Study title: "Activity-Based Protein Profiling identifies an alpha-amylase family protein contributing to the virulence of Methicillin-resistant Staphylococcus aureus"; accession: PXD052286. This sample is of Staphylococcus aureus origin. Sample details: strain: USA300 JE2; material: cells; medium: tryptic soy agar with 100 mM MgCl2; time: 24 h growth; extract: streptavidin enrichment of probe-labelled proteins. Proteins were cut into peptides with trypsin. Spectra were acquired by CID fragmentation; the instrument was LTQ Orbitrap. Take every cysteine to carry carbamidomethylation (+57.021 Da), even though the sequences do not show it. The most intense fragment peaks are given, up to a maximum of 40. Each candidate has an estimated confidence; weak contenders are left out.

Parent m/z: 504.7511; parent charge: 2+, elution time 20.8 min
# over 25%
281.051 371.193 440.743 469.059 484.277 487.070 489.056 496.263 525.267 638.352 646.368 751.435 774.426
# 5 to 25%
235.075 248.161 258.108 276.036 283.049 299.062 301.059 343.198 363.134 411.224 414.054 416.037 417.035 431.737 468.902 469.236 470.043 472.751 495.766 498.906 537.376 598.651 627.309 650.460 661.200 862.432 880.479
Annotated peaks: 646.37 [y6], 774.43 [y7], 235.08 [b2], 363.13 [b3], 472.75 [precursor-CH4SO 2+]
Best candidate: SM[Oxidation]QPFGGIR (prob. 0.90)
Modifications: oxidation on M2
Elemental formula: C43H69N13O13S
Precursor mass error: +1.8 ppm
Share of listed intensity explained: 13%
Bonds covered: 2 of 8
Source protein: Formate acetyltransferase (pflB, Q99WZ7)
Protein positions: 109-117
Order not fixed by the main ion series: S1-M2, P4-R9